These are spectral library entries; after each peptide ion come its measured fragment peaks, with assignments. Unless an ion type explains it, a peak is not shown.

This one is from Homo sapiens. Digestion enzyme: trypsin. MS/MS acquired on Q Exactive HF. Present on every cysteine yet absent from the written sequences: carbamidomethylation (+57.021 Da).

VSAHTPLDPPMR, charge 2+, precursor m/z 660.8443
159.113	38	a_2+
169.097	100	b_2-H2O+
175.120	79	y_1+
187.107	36	b_2+
706.380	87	b_7+
825.438	24	y_7+
918.460	27	b_9+
1134.581	29	y_10+
1221.614	24	y_11+
Match confidence: 90%